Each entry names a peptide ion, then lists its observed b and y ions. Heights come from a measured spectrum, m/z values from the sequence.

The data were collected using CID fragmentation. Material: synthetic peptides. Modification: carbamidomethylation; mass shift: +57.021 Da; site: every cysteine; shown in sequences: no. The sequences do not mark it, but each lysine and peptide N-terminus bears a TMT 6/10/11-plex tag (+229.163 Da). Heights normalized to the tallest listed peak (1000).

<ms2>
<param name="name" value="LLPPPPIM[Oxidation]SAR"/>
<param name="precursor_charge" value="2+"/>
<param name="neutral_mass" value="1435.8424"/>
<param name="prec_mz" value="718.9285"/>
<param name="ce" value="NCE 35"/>
<mass>343.254 394.210 442.737 456.338 491.263 547.805 553.391 690.360 787.413 884.466 957.633 981.519 1094.603</mass>
<h>430 10 10 880 40 10 40 30 20 70 20 1000 120</h>
<annotation>"b1" "y7²⁺" "y8²⁺" "b2" "y9²⁺" "y10²⁺" "b3" "y6" "y7" "y8" "b7" "y9" "y10"</annotation>
</ms2>

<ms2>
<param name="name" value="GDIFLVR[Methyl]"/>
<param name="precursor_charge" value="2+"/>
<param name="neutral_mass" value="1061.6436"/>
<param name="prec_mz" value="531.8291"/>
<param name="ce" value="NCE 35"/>
<mass>189.135 287.192 288.203 331.223 401.287 402.219 515.303 548.355 661.440 662.371 775.455 776.466 874.524</mass>
<h>420 30 40 20 50 890 160 80 710 770 1000 570 960</h>
<annotation>"y1" "b1" "y2" "y5²⁺" "y3" "b2" "b3" "y4" "y5" "b4" "b5" "y6" "b6"</annotation>
</ms2>

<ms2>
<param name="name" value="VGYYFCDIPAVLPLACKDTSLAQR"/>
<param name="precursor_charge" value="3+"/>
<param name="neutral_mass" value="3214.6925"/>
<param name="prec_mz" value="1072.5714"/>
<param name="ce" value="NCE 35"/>
<mass>329.239 374.215 386.260 487.299 549.323 574.331 654.351 675.378 689.869 712.387 746.411 790.405 794.938 851.480 859.455 901.014 936.532 985.059 1019.486 1041.601 1099.114 1134.513 1147.663 1179.130 1213.654 1247.597 1252.664 1271.168 1307.694 1321.692 1334.195 1344.650 1365.208 1378.731 1415.687 1421.750 1444.238 1457.268 1491.815 1514.755 1521.298 1588.868 1627.839 1701.952 1801.020 1837.976 1872.057 1909.013 1969.110</mass>
<h>40 20 40 30 150 50 50 490 80 260 10 70 340 240 180 50 30 330 120 570 40 1000 30 130 50 730 210 630 110 60 200 10 40 110 170 20 370 70 40 150 90 730 190 150 20 10 10 30 110</h>
<annotation>"b1" "y3" "b2" "y4" "b3" "y5" "y9²⁺" "y6" "y10²⁺" "b4" "y11²⁺" "y7" "y12²⁺" "y13²⁺" "b5" "y14²⁺" "y15²⁺" "y16²⁺" "b6" "y17²⁺" "y18²⁺" "b7" "y8" "y19²⁺" "b17²⁺" "b8" "y20²⁺" "b18²⁺" "y9" "b19²⁺" "y21²⁺" "b9" "b20²⁺" "y10" "b10" "b21²⁺" "y23²⁺" "b22²⁺" "y11" "b11" "b23²⁺" "y12" "b12" "y13" "y14" "b14" "y15" "b15" "y16"</annotation>
</ms2>

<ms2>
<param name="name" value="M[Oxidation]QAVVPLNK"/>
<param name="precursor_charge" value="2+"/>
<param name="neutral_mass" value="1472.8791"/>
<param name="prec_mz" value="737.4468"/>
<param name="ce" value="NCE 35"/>
<mass>376.276 377.206 490.319 505.264 576.301 603.403 675.370 700.456 774.438 799.524 898.592 969.629 984.575 1097.688 1098.618</mass>
<h>80 70 110 60 140 50 270 1000 500 320 150 100 30 120 80</h>
<annotation>"y1" "b1" "y2" "b2" "b3" "y3" "b4" "y4" "b5" "y5" "y6" "y7" "b7" "y8" "b8"</annotation>
</ms2>

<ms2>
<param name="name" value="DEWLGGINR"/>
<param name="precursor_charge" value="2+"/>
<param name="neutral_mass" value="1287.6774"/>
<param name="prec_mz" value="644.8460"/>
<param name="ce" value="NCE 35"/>
<mass>230.137 289.162 345.197 402.246 408.230 459.267 474.240 516.289 629.373 660.319 773.403 815.452 830.425 887.446 944.495 1000.530 1114.573</mass>
<h>130 30 700 20 10 90 780 480 350 540 650 1000 310 720 810 460 460</h>
<annotation>"y4²⁺" "y2" "b1" "y3" "y7²⁺" "y4" "b2" "y5" "y6" "b3" "b4" "y7" "b5" "b6" "y8" "b7" "b8"</annotation>
</ms2>

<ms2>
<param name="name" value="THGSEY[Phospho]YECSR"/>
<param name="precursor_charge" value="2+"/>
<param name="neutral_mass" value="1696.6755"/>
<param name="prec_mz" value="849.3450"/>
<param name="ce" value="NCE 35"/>
<mass>262.151 331.218 357.647 422.182 468.277 479.162 492.705 525.298 543.684 551.224 574.237 587.200 612.330 638.758 684.240 714.288 718.773 741.373 762.289 957.317 984.403 1086.360 1147.466 1173.392 1230.413 1276.508 1367.472 1436.539 1523.571</mass>
<h>150 530 120 660 370 90 30 370 200 100 180 130 270 130 300 500 90 1000 550 510 140 170 30 380 830 510 520 150 260</h>
<annotation>"y2" "b1" "y5²⁺" "y3" "b2" "y6²⁺" "b6²⁺" "b3" "y7²⁺" "y4" "b7²⁺" "y8²⁺" "b4" "b8²⁺" "y10²⁺" "y5" "b9²⁺" "b5" "b10²⁺" "y6" "b6" "y7" "b7" "y8" "y9" "b8" "y10" "b9" "b10"</annotation>
</ms2>

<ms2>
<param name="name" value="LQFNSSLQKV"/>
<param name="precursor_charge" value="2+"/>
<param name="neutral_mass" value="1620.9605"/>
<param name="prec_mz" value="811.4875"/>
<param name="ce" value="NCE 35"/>
<mass>343.254 471.313 475.344 603.403 618.381 716.487 732.424 752.948 803.519 819.456 890.551 906.488 1004.594 1019.572 1147.631 1151.662 1279.721</mass>
<h>220 240 180 140 160 120 290 1000 360 60 200 120 250 60 230 260 290</h>
<annotation>"b1" "b2" "y2" "y3" "b3" "y4" "b4" "b9²⁺" "y5" "b5" "y6" "b6" "y7" "b7" "b8" "y8" "y9"</annotation>
</ms2>

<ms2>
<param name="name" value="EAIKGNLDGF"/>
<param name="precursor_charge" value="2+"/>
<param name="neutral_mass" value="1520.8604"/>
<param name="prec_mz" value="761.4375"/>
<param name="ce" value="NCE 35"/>
<mass>359.213 430.250 451.219 479.310 536.332 543.334 592.874 650.387 678.898 900.592 979.541 1092.625 1163.662</mass>
<h>30 30 40 10 90 20 60 1000 70 10 40 20 30</h>
<annotation>"b1" "b2" "y4" "b5²⁺" "b6²⁺" "b3" "b7²⁺" "b8²⁺" "b9²⁺" "b4" "y7" "y8" "y9"</annotation>
</ms2>

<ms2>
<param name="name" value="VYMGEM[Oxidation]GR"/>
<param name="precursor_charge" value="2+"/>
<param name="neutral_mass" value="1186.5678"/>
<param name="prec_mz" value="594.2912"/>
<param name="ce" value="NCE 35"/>
<mass>329.239 379.176 809.406 859.344</mass>
<h>333 333 1000 333</h>
<annotation>"b1" "y3" "b5" "y7"</annotation>
</ms2>

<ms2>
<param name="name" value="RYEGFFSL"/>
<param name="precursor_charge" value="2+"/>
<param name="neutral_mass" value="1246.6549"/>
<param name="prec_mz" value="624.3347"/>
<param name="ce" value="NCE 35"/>
<mass>219.134 366.202 368.203 386.271 441.737 513.271 515.271 549.335 558.787 570.292 678.377 735.399 862.398 882.467 1029.536 1116.568</mass>
<h>120 30 70 80 200 20 660 270 1000 20 120 40 10 230 250 70</h>
<annotation>"y2" "y3" "b4²⁺" "b1" "b5²⁺" "y4" "b6²⁺" "b2" "b7²⁺" "y5" "b3" "b4" "y7" "b5" "b6" "b7"</annotation>
</ms2>

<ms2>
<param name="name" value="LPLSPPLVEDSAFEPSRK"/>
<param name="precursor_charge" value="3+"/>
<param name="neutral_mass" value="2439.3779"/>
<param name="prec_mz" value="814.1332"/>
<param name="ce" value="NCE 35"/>
<mass>343.254 358.734 376.276 423.256 532.377 553.391 575.825 633.338 640.423 697.859 716.462 747.393 845.504 852.462 900.988 944.504 947.613 992.573 1001.046 1033.062 1046.681 1049.573 1150.642 1175.724 1290.751 1394.711 1493.780 1703.917</mass>
<h>170 40 60 10 10 30 180 30 80 20 60 30 30 30 360 50 20 30 40 30 30 1000 40 20 60 10 10 10</h>
<annotation>"b1" "y4²⁺" "y1" "y5²⁺" "y2" "b3" "y8²⁺" "y9²⁺" "b4" "y10²⁺" "y4" "y11²⁺" "y5" "y13²⁺" "y14²⁺" "y15²⁺" "b7" "y6" "y16²⁺" "b17²⁺" "b8" "y17²⁺" "y8" "b9" "b10" "y10" "y11" "y13"</annotation>
</ms2>

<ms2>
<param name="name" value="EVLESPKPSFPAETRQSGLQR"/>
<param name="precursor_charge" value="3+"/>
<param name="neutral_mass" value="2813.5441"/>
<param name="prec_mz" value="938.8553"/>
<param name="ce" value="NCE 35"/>
<mass>303.178 344.690 359.213 458.281 473.283 560.315 571.365 621.379 621.831 688.374 695.365 700.408 713.421 786.956 787.440 835.482 844.475 871.000 884.493 945.522 966.037 986.046 1014.563 1058.079 1064.096 1074.565 1122.600 1128.125 1171.641 1179.142 1200.152 1228.677 1241.751 1242.655 1256.694 1320.724 1389.723 1572.904 1573.808 1870.036</mass>
<h>22 22 156 244 289 89 156 244 133 67 89 444 89 178 444 67 67 44 156 44 44 44 355 1000 67 44 133 67 89 267 22 355 133 200 44 645 22 44 44 89</h>
<annotation>"y2" "y6²⁺" "b1" "b2" "y4" "y5" "b3" "b7²⁺" "y11²⁺" "y6" "y12²⁺" "b4" "b9²⁺" "b10²⁺" "b5" "b11²⁺" "y7" "b12²⁺" "b6" "y8" "y15²⁺" "b14²⁺" "y16²⁺" "y17²⁺" "b15²⁺" "y9" "y18²⁺" "b16²⁺" "b17²⁺" "y19²⁺" "b18²⁺" "y20²⁺" "b7" "y11" "b19²⁺" "b20²⁺" "y12" "b10" "y14" "b13"</annotation>
</ms2>

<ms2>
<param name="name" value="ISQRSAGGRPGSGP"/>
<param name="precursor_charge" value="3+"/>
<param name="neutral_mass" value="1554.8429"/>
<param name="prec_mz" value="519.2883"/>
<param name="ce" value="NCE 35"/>
<mass>173.092 342.675 343.254 357.727 378.193 401.243 414.198 430.286 436.761 465.272 493.783 499.760 558.345 563.789 570.299 571.833 607.305 627.321 684.342 692.386 714.446 755.379 842.411</mass>
<h>76 15 227 318 30 106 167 121 45 30 91 76 167 485 30 121 167 106 1000 91 30 242 348</h>
<annotation>"y2" "y8²⁺" "b1" "b4²⁺" "y9²⁺" "b5²⁺" "y5" "b2" "b6²⁺" "b7²⁺" "b8²⁺" "y11²⁺" "b3" "y12²⁺" "y6" "b9²⁺" "y13²⁺" "y7" "y8" "b12²⁺" "b4" "y9" "y10"</annotation>
</ms2>